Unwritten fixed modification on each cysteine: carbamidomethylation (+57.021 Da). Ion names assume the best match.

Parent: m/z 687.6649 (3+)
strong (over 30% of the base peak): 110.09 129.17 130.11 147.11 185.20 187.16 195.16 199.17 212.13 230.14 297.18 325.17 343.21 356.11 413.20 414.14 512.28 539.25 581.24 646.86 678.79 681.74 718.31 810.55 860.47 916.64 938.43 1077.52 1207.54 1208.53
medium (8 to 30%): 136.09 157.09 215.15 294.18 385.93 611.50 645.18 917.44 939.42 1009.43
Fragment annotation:
- Imm-H, 110.09
- b2 or y1-H2O, 129.17
- Imm-Y, 136.09
- y1, 147.11
- b3-H2O, 212.13
- b3, 230.14
- b4-H2O, 325.17
- b4, 343.21
- y5, 581.24
- y16^3, 611.50
- y17^3, 645.18
- prec-H2O^3, 681.74
- y6, 718.31
- y14^2, 810.55
- y16^2, 916.64
- y8, 938.43
- y8 isotope, 939.42
- y9, 1009.43
- y11, 1207.54
- y11 isotope, 1208.53
Suggested sequence: GATIVGHW(+31.99)PTAGYHFEASK (strong)
Molecular formula: C94H133N25O28; Explained intensity: 54%; Bonds covered: 10 of 18; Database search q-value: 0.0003; Measured neutral mass: 2059.973 Da; Order taken from the database: G1-A2, G6-W8, P9-T10, G12-Y13, F15-S18

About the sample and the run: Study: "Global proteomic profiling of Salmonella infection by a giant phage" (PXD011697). The digesting enzyme was trypsin. The measurements were made on Orbitrap Fusion Lumos. Expect fragment mass errors of up to 0.5 m/z.